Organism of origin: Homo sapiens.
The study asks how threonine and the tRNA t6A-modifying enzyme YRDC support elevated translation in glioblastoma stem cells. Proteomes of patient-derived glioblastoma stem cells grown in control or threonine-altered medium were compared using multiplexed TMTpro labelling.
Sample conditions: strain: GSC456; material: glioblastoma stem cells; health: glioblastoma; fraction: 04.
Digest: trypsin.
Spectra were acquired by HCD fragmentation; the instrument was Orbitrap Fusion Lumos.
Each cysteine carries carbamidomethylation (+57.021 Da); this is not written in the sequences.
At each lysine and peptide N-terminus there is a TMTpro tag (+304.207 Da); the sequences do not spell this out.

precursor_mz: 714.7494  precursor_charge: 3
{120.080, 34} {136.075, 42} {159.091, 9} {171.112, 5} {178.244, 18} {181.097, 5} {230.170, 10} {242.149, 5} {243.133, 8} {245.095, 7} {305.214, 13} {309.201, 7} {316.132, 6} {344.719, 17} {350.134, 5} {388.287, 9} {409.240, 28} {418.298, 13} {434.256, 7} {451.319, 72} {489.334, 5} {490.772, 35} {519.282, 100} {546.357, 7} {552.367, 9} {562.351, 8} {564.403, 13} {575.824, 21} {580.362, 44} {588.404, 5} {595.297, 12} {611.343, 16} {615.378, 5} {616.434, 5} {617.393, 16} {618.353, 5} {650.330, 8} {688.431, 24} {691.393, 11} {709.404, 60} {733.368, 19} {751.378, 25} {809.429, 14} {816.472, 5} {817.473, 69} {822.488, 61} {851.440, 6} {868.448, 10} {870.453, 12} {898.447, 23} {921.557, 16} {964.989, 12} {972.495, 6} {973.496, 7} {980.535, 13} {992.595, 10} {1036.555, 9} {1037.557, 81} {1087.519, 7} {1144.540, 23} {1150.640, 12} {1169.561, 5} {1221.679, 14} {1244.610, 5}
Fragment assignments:
136.075: imm. Y
171.112: int. GL
242.149: int. GLA
243.133: int. LE
305.214: whole tag
350.134: int. EYG
418.298: b1
451.319: y1
546.357: b2
562.351: y2-H2O
580.362: y2
617.393: b3
688.431: b4
691.393: y3-H2O
709.404: y3
817.473: b5
822.488: y4
921.557: y5
980.535: b6
992.595: y6
1037.557: b7
1150.640: b8
1221.679: b9
Match: IQAAEYGLAVLEEK, probability 99%
Modifications: only the fixed ones | Explained intensity: 51% | Bond coverage: 13 of 13 | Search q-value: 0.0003 | Neutral mass: 2141.226 Da | Order taken from the database: none